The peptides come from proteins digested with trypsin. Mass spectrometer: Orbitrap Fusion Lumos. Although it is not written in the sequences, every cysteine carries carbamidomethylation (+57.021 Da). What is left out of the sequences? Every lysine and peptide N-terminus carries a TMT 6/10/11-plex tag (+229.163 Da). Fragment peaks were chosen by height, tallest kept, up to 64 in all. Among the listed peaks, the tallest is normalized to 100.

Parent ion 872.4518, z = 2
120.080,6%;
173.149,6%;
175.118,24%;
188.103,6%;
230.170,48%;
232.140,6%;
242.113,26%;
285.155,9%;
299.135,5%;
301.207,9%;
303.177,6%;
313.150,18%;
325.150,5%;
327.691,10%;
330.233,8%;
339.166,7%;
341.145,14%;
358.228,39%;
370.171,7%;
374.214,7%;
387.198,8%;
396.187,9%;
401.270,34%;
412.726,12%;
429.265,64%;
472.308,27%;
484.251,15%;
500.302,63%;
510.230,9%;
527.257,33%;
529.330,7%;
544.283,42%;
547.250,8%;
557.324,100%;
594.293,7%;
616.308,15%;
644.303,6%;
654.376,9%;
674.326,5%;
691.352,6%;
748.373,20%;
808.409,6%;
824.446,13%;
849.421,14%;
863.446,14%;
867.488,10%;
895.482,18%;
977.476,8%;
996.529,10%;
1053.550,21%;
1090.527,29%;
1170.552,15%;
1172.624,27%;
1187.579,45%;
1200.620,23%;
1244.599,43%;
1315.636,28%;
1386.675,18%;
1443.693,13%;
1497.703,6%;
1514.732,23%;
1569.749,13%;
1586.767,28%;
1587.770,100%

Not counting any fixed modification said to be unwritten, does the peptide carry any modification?
Nope.

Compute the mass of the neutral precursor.
It is 1742.889 Da, since (m/z − 1.00728) × 2 gives that value.

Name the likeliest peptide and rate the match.
GTQGPPGATGFPGSAGR [99%]

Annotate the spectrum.
175.12 y1; 232.14 y2; 303.18 y3; 544.28 y6; 691.35 y7; 748.37 y8; 849.42 y9; 977.48 y11; 824.45 b7; 895.48 b8; 996.53 b9; 1053.55 b10; 1200.62 b11; 527.26 y6-NH3; 674.33 y7-NH3; 867.49 a8; 1172.62 a11; 863.45 prec-H2O^2; 242.11 internal PGS; 313.15 internal PGSA; 370.17 internal PGSAG; 120.08 immonium F; 230.17 intact tag